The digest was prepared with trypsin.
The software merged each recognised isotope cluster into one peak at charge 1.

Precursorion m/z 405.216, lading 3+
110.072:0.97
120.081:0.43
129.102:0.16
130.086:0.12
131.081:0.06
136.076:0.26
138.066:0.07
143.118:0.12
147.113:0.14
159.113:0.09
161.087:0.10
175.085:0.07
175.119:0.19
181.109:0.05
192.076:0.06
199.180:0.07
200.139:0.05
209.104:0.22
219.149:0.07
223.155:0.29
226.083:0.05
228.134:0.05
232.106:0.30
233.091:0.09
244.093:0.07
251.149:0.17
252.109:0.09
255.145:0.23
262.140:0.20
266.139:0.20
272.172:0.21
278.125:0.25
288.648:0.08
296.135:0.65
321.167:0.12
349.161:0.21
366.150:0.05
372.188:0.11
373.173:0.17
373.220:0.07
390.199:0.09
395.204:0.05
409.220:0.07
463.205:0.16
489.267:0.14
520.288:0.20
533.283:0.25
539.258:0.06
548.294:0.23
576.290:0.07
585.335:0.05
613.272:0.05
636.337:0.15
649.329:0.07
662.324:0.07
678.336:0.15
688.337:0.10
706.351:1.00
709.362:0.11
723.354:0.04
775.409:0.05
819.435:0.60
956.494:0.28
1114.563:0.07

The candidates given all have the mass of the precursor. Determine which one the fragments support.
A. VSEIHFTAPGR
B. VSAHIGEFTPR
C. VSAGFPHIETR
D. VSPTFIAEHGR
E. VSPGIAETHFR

(B)

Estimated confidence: confident
Ions assigned: [(110.072, "immonium H"), (120.081, "immonium F"), (159.113, "a2"), (175.119, "y1"), (181.109, "internal AH-CO"), (209.104, "internal AH"), (223.155, "internal HI-CO"), (251.149, "internal HI"), (255.145, "y2-NH3"), (272.172, "y2"), (278.125, "internal SAH-H2O"), (296.135, "internal SAH"), (373.220, "y3"), (395.204, "b4"), (409.220, "internal SAHI"), (520.288, "y4"), (649.329, "y5"), (688.337, "y6-H2O"), (706.351, "y6"), (819.435, "y7"), (956.494, "y8"), (1114.563, "y10")]